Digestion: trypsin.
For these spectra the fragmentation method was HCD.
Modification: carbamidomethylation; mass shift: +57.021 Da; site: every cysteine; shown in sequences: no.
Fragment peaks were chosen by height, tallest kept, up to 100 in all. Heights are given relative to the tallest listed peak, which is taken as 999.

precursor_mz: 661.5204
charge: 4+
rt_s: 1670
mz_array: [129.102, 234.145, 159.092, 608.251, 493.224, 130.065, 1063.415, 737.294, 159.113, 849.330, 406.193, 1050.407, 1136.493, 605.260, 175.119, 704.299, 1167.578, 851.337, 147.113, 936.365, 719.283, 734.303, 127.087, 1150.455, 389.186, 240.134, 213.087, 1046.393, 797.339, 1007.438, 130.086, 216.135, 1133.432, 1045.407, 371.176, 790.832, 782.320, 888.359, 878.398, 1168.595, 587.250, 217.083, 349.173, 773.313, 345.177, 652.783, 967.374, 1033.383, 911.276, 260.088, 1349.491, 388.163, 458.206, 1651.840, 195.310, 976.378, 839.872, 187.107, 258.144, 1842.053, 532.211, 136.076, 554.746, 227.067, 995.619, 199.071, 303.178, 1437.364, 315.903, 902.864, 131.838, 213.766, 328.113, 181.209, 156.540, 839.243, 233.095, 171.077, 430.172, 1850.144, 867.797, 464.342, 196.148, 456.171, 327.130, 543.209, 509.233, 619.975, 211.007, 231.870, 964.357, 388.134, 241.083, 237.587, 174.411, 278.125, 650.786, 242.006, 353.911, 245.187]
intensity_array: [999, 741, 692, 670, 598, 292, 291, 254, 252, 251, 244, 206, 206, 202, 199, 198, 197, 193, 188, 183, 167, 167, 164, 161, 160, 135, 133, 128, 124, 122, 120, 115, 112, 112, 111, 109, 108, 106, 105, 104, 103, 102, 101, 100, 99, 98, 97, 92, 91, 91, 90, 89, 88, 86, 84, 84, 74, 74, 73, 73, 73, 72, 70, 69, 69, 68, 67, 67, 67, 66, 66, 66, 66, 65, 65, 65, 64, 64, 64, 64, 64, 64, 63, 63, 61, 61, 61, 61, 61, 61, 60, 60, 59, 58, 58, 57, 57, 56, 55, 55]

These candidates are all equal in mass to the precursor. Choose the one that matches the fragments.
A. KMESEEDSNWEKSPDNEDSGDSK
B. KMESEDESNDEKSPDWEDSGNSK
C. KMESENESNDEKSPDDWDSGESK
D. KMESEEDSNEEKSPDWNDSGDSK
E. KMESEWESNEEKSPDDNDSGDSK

Candidate A: KMESEEDSNWEKSPDNEDSGDSK. Looking at matched b and y ions, we get 20 for A, 8 for B, 5 for C, 13 for D and 8 for E.

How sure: 0.98
Peak identities: {"147.113": "y1", "234.145": "y2", "349.173": "y3", "406.193": "y4", "493.224": "y5", "608.251": "y6", "737.294": "y7", "851.337": "y8", "1063.415": "y10", "532.211": "y10(2+)", "1150.455": "y11", "704.299": "y13(2+)", "797.339": "y14(2+)", "389.186": "b3", "605.260": "b5", "734.303": "b6", "849.330": "b7", "936.365": "b8", "1050.407": "b9", "790.832": "b13(2+)", "129.102": "y1-H2O", "130.086": "y1-NH3", "216.135": "y2-H2O", "719.283": "y7-H2O", "1045.407": "y10-H2O", "1046.393": "y10-NH3", "1133.432": "y11-NH3", "371.176": "b3-H2O", "458.206": "b4-H2O", "587.250": "b5-H2O", "1033.383": "b9-NH3", "782.320": "b13-NH3(2+)", "888.359": "b15-NH3(2+)", "199.071": "internal ES-H2O", "213.087": "internal PD", "217.083": "internal ES", "240.134": "internal EK-H2O", "258.144": "internal EK", "260.088": "internal DSG", "327.130": "internal PDN", "345.177": "internal EKS", "388.163": "internal SNW", "430.172": "internal NWE", "456.171": "internal PDNE", "159.092": "Imm-W"}